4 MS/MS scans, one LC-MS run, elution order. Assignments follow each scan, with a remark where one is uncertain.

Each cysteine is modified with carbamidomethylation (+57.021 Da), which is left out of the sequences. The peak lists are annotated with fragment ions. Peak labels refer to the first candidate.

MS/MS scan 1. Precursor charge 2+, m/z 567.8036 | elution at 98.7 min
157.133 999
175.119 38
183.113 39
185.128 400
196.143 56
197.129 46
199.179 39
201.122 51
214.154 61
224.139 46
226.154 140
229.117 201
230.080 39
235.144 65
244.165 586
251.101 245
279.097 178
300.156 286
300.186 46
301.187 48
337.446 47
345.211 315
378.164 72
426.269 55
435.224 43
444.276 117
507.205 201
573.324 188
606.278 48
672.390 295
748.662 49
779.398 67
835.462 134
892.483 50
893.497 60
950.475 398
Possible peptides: no peptide assigned

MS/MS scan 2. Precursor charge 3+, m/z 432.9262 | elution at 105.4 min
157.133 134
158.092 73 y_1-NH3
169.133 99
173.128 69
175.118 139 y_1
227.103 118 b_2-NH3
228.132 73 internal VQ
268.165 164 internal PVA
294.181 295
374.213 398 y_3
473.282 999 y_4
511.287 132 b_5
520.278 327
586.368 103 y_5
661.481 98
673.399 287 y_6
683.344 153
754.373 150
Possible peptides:
1) DKPVALSIVQAR - 0.98

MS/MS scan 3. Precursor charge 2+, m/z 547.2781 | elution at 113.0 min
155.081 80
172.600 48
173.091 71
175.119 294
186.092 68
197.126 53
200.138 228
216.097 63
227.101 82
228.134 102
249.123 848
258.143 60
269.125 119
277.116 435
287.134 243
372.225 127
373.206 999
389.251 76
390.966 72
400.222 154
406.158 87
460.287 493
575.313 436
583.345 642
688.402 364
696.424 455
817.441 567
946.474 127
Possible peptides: unidentified

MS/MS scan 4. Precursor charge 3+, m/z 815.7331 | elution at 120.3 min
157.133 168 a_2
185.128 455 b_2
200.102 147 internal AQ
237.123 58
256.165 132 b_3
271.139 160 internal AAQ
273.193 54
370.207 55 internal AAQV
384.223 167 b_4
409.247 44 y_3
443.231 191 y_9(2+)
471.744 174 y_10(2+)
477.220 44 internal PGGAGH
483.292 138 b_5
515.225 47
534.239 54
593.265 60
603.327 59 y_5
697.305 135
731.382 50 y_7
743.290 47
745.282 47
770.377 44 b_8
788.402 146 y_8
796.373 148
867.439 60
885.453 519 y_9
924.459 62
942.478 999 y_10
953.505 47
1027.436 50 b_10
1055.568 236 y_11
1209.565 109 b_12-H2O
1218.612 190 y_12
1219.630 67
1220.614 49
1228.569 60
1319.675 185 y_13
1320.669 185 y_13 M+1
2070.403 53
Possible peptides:
1) IAAQVDDGPCVTYIGPGGAGHYVK - 0.99

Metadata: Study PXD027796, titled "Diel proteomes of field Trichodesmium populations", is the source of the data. Experimental condition: organism: Trichodesmium; material: colonies of mixed morphology; setting: open ocean surface, subtropical Atlantic; extract: SDS protein extract, tryptic digest. The protease used was trypsin. The measurements were made on Q Exactive HF.